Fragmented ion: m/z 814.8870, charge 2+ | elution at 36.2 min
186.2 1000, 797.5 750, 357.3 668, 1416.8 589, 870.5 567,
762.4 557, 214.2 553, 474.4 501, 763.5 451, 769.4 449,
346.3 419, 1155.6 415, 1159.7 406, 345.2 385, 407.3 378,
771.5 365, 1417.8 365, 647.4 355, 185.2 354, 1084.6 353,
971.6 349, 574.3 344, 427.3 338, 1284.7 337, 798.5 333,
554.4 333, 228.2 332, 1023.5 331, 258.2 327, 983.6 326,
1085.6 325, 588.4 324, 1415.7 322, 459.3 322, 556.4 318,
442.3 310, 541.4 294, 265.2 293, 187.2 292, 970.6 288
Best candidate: NVMEATLTSQFMEK
Estimated probability: 99%
Also possible: n/a
Modifications: none; Formula: C69H113N17O24S2; Calculated monoisotopic mass: 1627.7586 Da; Mass error: +0.5 ppm; Intensity explained: 36%; Bonds covered: 9 of 13; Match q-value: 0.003; Order not shown by the fragments: N1-V2, S9-Q10, M12-K14
Matched peaks: {"186.2": "a2", "870.5": "y7", "214.2": "b2", "474.4": "b4", "769.4": "y6", "1155.6": "y10", "345.2": "b3", "407.3": "y3", "1084.6": "y9", "1284.7": "y11", "554.4": "y4", "983.6": "y8", "1415.7": "y12"}

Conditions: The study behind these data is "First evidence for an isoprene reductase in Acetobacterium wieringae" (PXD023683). Experimental condition: organism: enrichment culture (Acetobacterium wieringae and Comamonas sp.); material: cells; medium: H2/bicarbonate minimal medium; treatment: no isoprene; time: 10 days. The digesting enzyme was trypsin. Acquisition: HCD on Orbitrap Fusion Lumos. Fragments were measured at unit resolution, so match them within 0.5 m/z.